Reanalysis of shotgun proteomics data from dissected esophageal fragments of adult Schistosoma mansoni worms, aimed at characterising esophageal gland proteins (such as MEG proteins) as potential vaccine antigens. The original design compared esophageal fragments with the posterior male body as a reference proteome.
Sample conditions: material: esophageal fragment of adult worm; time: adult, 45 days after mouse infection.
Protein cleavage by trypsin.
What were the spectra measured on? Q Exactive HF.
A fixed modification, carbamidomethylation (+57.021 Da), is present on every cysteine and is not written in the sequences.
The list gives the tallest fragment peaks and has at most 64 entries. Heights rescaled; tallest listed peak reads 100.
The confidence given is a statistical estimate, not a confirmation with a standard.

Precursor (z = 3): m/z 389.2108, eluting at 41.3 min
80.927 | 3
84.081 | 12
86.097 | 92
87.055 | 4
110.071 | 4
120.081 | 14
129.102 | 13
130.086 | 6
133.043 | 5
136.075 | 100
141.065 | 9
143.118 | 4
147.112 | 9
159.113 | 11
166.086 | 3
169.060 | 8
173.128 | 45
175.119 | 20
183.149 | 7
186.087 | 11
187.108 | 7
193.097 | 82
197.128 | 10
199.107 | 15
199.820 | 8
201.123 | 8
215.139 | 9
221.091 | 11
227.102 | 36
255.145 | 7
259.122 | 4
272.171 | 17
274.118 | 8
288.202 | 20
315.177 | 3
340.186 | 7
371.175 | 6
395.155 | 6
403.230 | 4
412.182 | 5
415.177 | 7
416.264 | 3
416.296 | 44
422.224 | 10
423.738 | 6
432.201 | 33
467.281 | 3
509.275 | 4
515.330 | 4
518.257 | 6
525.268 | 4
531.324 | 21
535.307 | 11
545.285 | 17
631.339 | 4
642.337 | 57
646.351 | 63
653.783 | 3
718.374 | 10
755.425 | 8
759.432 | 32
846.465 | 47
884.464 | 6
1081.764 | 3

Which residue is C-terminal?
K, that is, lysine.

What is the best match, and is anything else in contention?
1. GYVSLDDLRK (very strong, 99%)

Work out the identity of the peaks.
136.08 imm(Y)
86.10 imm(L/I)
193.10 a(2)+
646.35 y(5)+
846.47 y(7)+
173.13 SL-CO internal
416.30 y(3)+
759.43 y(6)+
531.32 y(4)+
129.10 y(1)-H2O+
84.08 imm(K-NH3)
221.09 b(2)+
159.11 VS-CO internal
147.11 y(1)+
201.12 SL internal
187.11 VS internal
423.74 y(7)++
130.09 y(1)-NH3+
Another precursor seems to contribute: ANPEIPICPR (3+), giving y(1)+ 175.12, b(2)+ 186.09, y(2)+ 272.17, b(4)+ 412.18, y(3)+ 432.20, b(5)+ 525.27, y(4)+ 545.29, y(5)+ 642.34, y(6)+ 755.43, y(7)+ 884.46